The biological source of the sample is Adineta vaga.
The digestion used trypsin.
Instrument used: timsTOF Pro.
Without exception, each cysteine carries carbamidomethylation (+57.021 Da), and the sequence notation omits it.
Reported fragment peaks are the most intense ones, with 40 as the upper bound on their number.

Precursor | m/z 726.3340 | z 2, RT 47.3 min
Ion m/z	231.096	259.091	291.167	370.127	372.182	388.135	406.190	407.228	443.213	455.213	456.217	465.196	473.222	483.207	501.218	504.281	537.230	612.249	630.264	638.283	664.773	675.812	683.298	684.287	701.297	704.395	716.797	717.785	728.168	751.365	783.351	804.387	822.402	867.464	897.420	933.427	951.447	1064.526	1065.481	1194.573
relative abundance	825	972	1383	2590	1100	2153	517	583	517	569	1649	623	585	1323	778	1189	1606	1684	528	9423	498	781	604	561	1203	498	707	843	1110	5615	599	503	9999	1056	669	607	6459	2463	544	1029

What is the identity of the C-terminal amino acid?
Lysine, symbol K.

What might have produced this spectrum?
EEELEAITMDSGK
Probability: 99%
Also possible: none

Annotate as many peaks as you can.
- a2, 231.096
- b2, 259.091
- y3, 291.167
- b3-H2O, 370.127
- b3, 388.135
- y4, 406.190
- ELEA internal, 443.213
- a4, 473.222
- b4-H2O, 483.207
- b4, 501.218
- y5, 537.230
- b5-H2O, 612.249
- b5, 630.264
- y6, 638.283
- b6-H2O, 683.298
- b6, 701.297
- y7, 751.365
- y8-H2O, 804.387
- y8, 822.402
- b8-H2O, 897.420
- y9-H2O, 933.427
- y9, 951.447
- y10, 1064.526

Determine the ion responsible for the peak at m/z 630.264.
At m/z 630.264: b5, corresponding to the first 5 residues (EEELE), charge 1+.

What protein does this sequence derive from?
Nucleolar protein 56 (EDS130_LOCUS5960, A0A813UGU8, Adineta ricciae), residues 230 to 242 (shared; other genes: 2).

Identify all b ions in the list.
b2, b3, b4, b5 and b6.